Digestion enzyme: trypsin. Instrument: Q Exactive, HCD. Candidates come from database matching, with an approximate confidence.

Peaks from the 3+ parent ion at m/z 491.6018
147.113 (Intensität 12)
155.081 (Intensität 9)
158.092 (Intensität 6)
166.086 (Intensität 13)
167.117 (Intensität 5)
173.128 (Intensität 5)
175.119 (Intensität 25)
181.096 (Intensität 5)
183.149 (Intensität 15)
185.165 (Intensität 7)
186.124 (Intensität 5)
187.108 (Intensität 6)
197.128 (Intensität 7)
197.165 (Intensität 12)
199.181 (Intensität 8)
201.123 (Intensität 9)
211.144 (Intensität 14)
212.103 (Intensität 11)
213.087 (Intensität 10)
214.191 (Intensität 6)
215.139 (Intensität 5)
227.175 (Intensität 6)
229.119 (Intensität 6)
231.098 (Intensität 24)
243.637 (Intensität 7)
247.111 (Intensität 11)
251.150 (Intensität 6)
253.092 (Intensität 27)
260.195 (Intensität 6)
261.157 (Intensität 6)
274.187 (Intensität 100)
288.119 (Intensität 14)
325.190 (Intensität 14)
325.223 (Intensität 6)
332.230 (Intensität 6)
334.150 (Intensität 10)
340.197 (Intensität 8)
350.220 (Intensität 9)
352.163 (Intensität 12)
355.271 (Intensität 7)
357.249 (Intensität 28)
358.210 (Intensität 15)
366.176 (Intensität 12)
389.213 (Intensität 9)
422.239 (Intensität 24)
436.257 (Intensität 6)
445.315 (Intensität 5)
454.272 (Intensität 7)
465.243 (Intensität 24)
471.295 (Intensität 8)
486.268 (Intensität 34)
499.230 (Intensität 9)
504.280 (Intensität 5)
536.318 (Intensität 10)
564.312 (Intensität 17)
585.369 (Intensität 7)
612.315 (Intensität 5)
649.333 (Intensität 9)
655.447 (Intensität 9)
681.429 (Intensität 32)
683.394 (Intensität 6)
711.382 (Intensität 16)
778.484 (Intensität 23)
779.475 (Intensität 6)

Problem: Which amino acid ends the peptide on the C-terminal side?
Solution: Residue: arginine (R).

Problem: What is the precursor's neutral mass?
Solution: Subtract 1.00728 from the m/z and multiply the result by 3: 1471.784 Da.

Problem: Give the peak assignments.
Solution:
175.119	y1
274.187	y2
389.213	y3
486.268	y4
243.637	y4^2+
649.333	y5
350.220	b3
465.243	b4
564.312	b5
711.382	b6
158.092	y1-NH3
185.165	a2
536.318	a5
352.163	internal-HDV
366.176	internal-LHD
499.230	internal-HDVF

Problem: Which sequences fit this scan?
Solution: {"VLHDVFIYPDVR": "99%"}

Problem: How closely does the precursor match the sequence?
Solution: Calc. m/z 491.6014, error +0.8 ppm.